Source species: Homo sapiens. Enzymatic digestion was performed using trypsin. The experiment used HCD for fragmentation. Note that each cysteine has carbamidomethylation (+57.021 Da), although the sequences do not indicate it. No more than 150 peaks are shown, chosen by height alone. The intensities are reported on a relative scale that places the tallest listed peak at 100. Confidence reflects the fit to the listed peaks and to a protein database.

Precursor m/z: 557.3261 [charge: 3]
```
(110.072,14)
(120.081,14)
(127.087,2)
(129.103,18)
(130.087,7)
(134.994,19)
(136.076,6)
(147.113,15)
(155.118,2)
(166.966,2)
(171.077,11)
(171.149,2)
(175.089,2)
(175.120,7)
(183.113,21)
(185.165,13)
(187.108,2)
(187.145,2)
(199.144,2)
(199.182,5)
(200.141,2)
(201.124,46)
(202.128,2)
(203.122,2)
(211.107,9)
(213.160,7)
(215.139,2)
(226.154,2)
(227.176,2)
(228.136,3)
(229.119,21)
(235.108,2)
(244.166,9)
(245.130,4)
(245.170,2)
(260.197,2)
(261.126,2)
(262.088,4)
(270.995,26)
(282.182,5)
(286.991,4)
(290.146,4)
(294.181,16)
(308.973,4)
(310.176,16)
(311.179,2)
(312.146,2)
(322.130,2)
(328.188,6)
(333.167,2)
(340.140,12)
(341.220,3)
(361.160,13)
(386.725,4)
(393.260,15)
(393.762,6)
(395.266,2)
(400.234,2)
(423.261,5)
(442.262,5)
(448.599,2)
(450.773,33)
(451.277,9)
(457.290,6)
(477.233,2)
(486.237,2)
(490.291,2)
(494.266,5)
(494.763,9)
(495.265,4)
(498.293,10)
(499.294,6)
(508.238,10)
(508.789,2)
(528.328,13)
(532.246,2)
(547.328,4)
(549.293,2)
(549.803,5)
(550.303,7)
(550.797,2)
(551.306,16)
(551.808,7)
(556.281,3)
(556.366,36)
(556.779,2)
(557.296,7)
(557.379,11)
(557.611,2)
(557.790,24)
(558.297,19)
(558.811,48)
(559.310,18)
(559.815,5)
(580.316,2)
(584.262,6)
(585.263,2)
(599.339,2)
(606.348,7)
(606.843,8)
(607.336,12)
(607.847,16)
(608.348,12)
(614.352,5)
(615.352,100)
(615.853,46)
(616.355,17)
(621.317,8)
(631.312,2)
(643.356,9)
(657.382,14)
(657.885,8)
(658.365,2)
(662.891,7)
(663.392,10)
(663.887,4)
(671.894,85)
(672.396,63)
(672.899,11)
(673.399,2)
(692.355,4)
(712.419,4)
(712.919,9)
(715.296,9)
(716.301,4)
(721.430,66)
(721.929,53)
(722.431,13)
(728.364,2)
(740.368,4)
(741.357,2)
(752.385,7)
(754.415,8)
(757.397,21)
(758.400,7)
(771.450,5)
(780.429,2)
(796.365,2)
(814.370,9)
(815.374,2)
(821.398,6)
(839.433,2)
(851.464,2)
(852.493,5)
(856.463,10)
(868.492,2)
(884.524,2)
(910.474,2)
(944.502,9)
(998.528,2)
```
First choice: EVVLLTDDRNLRVK (confidence 90%)
Calculated mass: 1668.9523 Da | Mass error: +2.5 ppm | Matched intensity: 51% | Cleavages seen: 6 of 13 | Protein's organism: Homo sapiens | Observed mass: 1668.956 Da | Residues whose order the peaks leave open: E1-V2, L5-D7, R9-V13
Explained peaks: 129.103 y1-H2O | 130.087 y1-NH3 | 147.113 y1 | 171.149 int VV-CO | 185.165 int VL-CO | 187.145 int LT-CO | 199.144 int VV | 199.182 int LL-CO | 200.141 int NL-CO | 201.124 a2 | 202.128 a2 M+1 | 211.107 b2-H2O | 213.160 int VL | 215.139 int LT | 227.176 int LL | 228.136 int NL | 229.119 b2 | 310.176 b3-H2O | 311.179 b3-H2O M+1 | 328.188 b3 | 393.260 y6++ | 393.762 y6++ M+1 | 423.261 b4-H2O | 442.262 y7-NH3++ | 450.773 y7++ | 451.277 y7++ M+1 | 549.803 y9-H2O++ | 550.303 y9-NH3++ | 606.348 y10-H2O++ | 606.843 y10-NH3++ | 615.352 y10++ | 615.853 y10++ M+1 | 616.355 y10++ M+2 | 662.891 y11-H2O++ | 663.392 y11-H2O++ M+1 | 671.894 y11++ | 672.396 y11++ M+1 | 672.899 y11++ M+2 | 673.399 y11++ M+3 | 712.419 y12-H2O++ | 712.919 y12-NH3++ | 721.430 y12++ | 721.929 y12++ M+1 | 722.431 y12++ M+2